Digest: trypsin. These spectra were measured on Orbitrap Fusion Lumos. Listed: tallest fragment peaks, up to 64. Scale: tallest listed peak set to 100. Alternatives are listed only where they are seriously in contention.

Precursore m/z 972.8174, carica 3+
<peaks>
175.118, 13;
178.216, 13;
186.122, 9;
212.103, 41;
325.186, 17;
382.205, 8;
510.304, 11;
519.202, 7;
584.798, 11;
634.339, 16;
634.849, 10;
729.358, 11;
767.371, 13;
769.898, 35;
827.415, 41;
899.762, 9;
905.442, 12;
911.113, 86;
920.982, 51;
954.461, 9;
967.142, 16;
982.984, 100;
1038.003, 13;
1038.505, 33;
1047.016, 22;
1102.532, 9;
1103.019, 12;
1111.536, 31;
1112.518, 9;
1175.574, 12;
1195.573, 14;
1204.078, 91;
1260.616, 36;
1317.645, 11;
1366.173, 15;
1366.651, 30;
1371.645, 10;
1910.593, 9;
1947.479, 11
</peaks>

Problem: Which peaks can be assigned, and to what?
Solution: [(175.118, "y(1)"), (186.122, "b(2)"), (212.103, "int PN"), (325.186, "int PNI"), (382.205, "int PNIG"), (510.304, "b(5)"), (584.798, "y(9)++"), (634.339, "y(10)++"), (769.898, "y(13)++"), (827.415, "y(14)++"), (911.113, "y(24)+++"), (967.142, "parent-NH3+++"), (982.984, "y(17)++"), (1038.003, "y(18)-H2O++"), (1038.505, "y(18)-NH3++"), (1047.016, "y(18)++"), (1102.532, "y(19)-H2O++"), (1103.019, "y(19)-NH3++"), (1111.536, "y(19)++"), (1175.574, "y(20)++"), (1195.573, "y(21)-NH3++"), (1204.078, "y(21)++"), (1260.616, "y(22)++"), (1317.645, "y(23)++"), (1366.173, "y(24)++")]

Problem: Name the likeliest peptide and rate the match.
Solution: GKPNIGQEQPVDDAAEVPQREPEKER
Match probability: 99%